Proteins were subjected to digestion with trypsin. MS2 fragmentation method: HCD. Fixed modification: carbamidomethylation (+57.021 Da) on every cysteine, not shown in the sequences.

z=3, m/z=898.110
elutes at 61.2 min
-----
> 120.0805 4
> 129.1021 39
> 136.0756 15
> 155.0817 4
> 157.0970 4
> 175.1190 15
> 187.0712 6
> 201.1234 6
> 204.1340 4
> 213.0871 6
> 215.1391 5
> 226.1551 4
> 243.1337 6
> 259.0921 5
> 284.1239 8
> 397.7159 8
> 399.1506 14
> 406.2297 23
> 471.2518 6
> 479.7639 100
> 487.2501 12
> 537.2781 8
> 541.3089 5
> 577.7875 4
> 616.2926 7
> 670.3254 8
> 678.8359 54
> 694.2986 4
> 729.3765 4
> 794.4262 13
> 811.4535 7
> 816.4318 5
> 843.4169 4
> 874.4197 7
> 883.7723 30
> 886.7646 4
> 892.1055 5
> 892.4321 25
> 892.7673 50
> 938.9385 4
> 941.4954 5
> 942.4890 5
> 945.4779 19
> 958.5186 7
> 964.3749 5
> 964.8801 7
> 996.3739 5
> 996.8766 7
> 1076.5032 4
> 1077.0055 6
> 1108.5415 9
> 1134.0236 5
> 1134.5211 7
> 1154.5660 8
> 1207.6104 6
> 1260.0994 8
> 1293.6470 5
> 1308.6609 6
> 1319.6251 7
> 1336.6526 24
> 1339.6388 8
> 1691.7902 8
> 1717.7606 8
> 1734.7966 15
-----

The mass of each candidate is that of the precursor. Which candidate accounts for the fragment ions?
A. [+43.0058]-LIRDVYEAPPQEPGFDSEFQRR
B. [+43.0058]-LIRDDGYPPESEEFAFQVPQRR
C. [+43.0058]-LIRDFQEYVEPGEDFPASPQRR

C. The b and y ions that match come to 5 for A, 6 for B and 19 for C.

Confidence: firm
Fragment ions: y8 2+ = 479.7639, y12 2+ = 678.8359, parent-NH3 3+ 13C = 892.7673, a1 = 129.1021, parent-NH3 3+ = 892.4321, b10 = 1336.6526, y7 2+ = 406.2297, b7 = 945.4779, y1 = 175.1190, imm Y = 136.0756, b14 = 1734.7966, internal PGED = 399.1506, y7-NH3 = 794.4262, b8 = 1108.5415, y9 2+ = 537.2781, y21-NH3 2+ = 1260.0994, internal EPG = 284.1239, y7-NH3 2+ = 397.7159, b14-NH3 = 1717.7606, y12-NH3 2+ = 670.3254, y12-NH3 = 1339.6388, y19 2+ 13C = 1134.5211, y7 = 811.4535, y8 = 958.5186, y15 2+ = 874.4197, b10-NH3 = 1319.6251, b9 = 1207.6104, y18 2+ 13C = 1077.0055, y8-NH3 2+ = 471.2518, a10 = 1308.6609, internal GE = 187.0712, b6 = 816.4318, y19 2+ = 1134.0236, parent-H2O 3+ = 892.1055, b4 = 541.3089, y8-NH3 = 941.4954, y18 2+ = 1076.5032, y16 2+ = 938.9385, imm F = 120.0805, b1 = 157.0970, internal PG = 155.0817